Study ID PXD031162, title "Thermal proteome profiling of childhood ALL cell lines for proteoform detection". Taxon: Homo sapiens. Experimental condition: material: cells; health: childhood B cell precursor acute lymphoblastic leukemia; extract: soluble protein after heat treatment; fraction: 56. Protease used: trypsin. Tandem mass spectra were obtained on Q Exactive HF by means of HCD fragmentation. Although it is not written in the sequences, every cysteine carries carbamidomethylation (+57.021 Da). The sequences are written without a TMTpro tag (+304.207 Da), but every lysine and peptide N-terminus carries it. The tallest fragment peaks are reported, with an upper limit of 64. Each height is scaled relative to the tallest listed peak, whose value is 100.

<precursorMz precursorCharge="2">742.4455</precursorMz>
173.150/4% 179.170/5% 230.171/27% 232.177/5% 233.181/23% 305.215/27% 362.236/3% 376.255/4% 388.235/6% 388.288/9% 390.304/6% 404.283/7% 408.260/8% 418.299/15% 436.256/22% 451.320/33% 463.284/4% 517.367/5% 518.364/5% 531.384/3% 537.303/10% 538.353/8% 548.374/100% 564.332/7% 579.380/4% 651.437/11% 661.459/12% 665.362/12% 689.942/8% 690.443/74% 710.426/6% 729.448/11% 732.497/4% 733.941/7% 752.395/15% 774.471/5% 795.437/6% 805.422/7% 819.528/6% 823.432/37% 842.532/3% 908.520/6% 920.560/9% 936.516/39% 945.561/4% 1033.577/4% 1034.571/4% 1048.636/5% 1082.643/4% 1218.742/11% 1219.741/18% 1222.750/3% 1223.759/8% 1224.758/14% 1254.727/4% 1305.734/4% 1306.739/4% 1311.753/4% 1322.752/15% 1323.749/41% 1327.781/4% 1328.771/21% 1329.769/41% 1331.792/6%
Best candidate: MTQSALPK
Assignment confidence: 0.99
Molecular formula: C53[13C]14H116N12[15N]4O18S; Calculated mass: 1482.8725 Da; Precursor mass error: +2.6 ppm; Bonds covered: 7 of 7; From protein: Obg-like ATPase 1 (OLA1, Q9NTK5); Protein positions: 287-294; Organism: Homo sapiens; Observed mass: 1482.876 Da; Termini: one end was not made by the enzyme; Residues the ladder does not order: none
Annotated peaks: 451.320 [y1] | 548.374 [y2] | 661.459 [y3] | 732.497 [y4] | 819.528 [y5] | 1048.636 [y7] | 436.256 [b1] | 537.303 [b2] | 665.362 [b3] | 752.395 [b4] | 823.432 [b5] | 936.516 [b6] | 1033.577 [b7] | 805.422 [b5-H2O] | 408.260 [a1] | 795.437 [a5] | 908.520 [a6] | 305.215 [intact tag] | 1034.571 [b7 isotope]